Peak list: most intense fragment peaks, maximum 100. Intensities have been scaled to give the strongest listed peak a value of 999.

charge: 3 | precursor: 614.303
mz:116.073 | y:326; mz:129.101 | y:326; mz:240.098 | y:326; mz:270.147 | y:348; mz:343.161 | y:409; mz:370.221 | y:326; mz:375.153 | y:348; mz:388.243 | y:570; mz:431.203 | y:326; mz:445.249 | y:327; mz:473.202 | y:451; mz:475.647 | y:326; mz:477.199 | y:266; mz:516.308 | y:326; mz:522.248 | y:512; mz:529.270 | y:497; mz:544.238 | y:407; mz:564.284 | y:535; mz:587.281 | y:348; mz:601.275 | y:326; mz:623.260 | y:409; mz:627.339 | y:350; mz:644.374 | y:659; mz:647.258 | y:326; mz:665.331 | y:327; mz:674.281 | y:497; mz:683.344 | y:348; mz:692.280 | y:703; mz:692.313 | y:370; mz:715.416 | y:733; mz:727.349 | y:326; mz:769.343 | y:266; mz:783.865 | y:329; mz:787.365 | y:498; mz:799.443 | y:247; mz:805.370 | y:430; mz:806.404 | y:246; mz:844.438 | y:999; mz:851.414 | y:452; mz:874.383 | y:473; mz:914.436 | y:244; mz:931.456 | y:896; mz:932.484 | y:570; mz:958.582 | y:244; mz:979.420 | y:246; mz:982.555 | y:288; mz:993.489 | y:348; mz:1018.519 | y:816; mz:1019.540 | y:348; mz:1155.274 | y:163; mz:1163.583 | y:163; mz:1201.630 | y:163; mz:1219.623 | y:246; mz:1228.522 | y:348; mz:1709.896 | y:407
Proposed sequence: STGETFSLSSEAQQLQK
Est. probability: 0.99
Intensity explained: 31%
Bonds covered: 8 of 16
Explained peaks:
129.101 y1-H2O
375.153 b4
516.308 y4
623.260 b6
627.339 y5-NH3
644.374 y5
683.344 y12++
692.280 b7-H2O
715.416 y6
805.370 b8-H2O
844.438 y7
979.420 b10-H2O
1018.519 y9
1201.630 y11-NH3

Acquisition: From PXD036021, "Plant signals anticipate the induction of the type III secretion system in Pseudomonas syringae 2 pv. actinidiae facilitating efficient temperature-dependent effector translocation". Derived from Pseudomonas syringae. The proteins underwent trypsin digestion. Instrument for these spectra: TripleTOF 5600.